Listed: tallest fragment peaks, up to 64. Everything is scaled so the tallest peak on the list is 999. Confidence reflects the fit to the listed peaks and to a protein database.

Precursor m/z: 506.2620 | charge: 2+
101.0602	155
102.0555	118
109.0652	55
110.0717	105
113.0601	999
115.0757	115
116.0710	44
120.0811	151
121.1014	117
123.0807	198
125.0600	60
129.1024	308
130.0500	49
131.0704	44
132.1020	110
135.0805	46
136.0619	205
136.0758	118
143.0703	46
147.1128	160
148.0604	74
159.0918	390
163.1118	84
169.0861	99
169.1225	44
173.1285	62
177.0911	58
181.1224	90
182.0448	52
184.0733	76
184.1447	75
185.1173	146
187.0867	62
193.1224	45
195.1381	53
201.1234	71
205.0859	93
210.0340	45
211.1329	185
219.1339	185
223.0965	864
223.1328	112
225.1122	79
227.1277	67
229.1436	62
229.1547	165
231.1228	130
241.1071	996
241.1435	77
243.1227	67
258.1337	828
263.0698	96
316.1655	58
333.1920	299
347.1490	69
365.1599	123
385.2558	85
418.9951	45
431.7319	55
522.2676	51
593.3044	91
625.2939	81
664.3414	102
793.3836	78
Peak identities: 219.1339 = y2 | 102.0555 = E immonium | 132.1020 = y1 | 110.0717 = H immonium | 664.3414 = b7 | 593.3044 = b6 | 793.3836 = b8 | 201.1234 = y2-18 | 522.2676 = b5
Match: HEALAAAESL
Conf.: fairly high, 90%
Modified residues: none
Formula: C43H70N12O16
Precursor mass error: +6.1 ppm
Intensity explained: 9%
Cleavages seen: 5 of 9
Protein match: Transketolase (Tkt, P40142)
Observed mass: 1010.509 Da

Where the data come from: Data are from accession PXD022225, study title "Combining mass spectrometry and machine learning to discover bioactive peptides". The sample was obtained from Mus musculus. Conditions of this sample: material: brain; strain: C57BL/KS; genotype: Lepr db/+; health: lean control; time: age 15 weeks. These are peptides measured without any protease digest. Fragmentation method: HCD.